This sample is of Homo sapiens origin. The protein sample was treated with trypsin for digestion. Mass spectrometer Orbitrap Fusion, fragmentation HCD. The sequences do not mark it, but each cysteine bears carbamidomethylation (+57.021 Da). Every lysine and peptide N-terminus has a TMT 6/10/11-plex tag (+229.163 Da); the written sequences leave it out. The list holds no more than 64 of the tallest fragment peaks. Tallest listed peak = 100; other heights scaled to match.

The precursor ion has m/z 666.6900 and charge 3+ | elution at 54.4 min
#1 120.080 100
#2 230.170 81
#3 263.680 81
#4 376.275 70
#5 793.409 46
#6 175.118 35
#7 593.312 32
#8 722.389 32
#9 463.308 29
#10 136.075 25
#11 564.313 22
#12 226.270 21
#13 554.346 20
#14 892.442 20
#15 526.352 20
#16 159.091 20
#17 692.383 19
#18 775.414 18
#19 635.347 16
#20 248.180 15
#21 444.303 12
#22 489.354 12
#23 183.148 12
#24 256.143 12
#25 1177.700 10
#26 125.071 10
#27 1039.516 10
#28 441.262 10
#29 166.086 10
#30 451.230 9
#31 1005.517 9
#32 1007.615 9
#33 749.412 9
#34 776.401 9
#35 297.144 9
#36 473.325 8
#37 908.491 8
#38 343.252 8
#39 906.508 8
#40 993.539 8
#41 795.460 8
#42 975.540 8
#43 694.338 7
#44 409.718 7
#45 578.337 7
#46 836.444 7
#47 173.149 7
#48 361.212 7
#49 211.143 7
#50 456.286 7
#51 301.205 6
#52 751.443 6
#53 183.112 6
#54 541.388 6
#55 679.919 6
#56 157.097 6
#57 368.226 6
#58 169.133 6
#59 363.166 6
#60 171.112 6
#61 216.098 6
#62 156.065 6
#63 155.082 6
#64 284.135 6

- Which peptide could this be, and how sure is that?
  FTDVTLSPWSGDSK
ID confidence: 0.99

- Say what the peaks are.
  {"120.08": "immonium F", "159.09": "immonium W", "230.17": "intact tag", "376.28": "y1", "463.31": "y2", "578.34": "y3", "593.31": "b3", "635.35": "y4", "692.38": "b4", "722.39": "y5", "775.41": "b5-H2O", "906.51": "b6", "975.54": "b7-H2O", "993.54": "b7", "1005.52": "y7"}